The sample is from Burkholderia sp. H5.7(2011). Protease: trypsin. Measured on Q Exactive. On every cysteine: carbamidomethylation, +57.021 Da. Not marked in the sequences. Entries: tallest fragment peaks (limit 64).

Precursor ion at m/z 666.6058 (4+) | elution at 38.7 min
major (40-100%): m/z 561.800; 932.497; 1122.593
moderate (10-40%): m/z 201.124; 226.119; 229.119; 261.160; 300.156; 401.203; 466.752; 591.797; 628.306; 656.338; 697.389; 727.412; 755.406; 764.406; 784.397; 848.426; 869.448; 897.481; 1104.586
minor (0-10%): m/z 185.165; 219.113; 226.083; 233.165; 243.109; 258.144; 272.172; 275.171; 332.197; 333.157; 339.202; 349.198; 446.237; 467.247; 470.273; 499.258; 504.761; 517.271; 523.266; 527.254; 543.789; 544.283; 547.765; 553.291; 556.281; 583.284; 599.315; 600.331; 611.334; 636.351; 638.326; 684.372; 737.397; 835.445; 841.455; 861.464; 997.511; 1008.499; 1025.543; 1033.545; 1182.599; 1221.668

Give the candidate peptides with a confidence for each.
ARIEQGVNENAFLVPQIGVTHDQK
ID confidence: almost certain, 99%

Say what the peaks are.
{"y2 +QK": 275.17, "y4 +HD": 527.25, "y5 +T": 628.31, "y7 +GV": 784.40, "y8 +I": 897.48, "y9 +Q": 1025.54, "y10 +P": 1122.59, "y10(2+)": 561.80, "y11 +V": 1221.67, "y11(2+)": 611.33, "y16(3+)": 599.32, "y19(2+) +GVN": 1033.55, "b4": 470.27, "b9": 997.51, "b9(2+)": 499.26, "b10(2+) +N": 556.28, "b11 +A": 1182.60, "b11(2+)": 591.80, "y2-NH3": 258.14, "y9-NH3": 1008.50, "y9-NH3(2+)": 504.76, "y10-H2O": 1104.59, "y10-NH3(2+)": 553.29, "b6-NH3": 638.33, "b7-NH3": 737.40, "b10-NH3(2+)": 547.77, "b11-NH3(2+)": 583.28, "b12-H2O(2+)": 656.34, "int(VT)": 201.12, "int(AF)": 219.11, "int(PQ)": 226.12, "int(FL-CO)": 233.17, "int(FL)": 261.16, "int(AFL)": 332.20, "int(NAF)": 333.16, "int(PQI)": 339.20, "int(NAFL)": 446.24}
Another precursor seems to contribute: DLATPAGALANYR/2 at m/z 666.85, with b2 229.12, b3 300.16, b4 401.20, y4 523.27, y5 636.35, y7 764.41, y8 835.45, y9 932.50